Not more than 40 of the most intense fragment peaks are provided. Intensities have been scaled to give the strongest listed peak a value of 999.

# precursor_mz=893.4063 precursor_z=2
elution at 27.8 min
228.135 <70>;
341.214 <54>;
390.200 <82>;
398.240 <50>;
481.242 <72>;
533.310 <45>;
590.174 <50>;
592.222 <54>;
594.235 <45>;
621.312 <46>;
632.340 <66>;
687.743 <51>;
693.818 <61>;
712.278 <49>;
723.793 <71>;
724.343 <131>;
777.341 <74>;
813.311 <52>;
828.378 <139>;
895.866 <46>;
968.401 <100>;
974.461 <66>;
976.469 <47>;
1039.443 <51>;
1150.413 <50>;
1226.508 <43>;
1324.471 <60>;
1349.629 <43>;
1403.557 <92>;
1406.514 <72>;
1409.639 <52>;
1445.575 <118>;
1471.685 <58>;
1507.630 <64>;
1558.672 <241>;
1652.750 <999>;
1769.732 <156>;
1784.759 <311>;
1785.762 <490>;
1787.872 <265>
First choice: NILGYADANSTEM[Oxidation]NEK
Confidence: 0.90
Runners-up: -
Modified residues: oxidation on M13; Elemental formula: C73H116N20O30S; Calculated monoisotopic mass: 1784.7887 Da; Error: +5.2 ppm; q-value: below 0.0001; Source protein: CTP synthase (pyrG, A5FHA4); Taxon: Flavobacterium johnsoniae; Measured neutral mass: 1784.798 Da; Residues whose order the peaks leave open: N1-I2, Y5-A6, N9-M13, N14-K16
Peaks accounted for: 390.200 -> y3; 968.401 -> y8; 1039.443 -> y9; 1445.575 -> y13; 1558.672 -> y14; 228.135 -> b2; 341.214 -> b3; 398.240 -> b4; 632.340 -> b6

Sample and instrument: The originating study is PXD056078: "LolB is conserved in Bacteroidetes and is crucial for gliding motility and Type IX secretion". The biological source of the sample is Flavobacterium johnsoniae. For digestion, trypsin was used. Instrument = timsTOF Pro.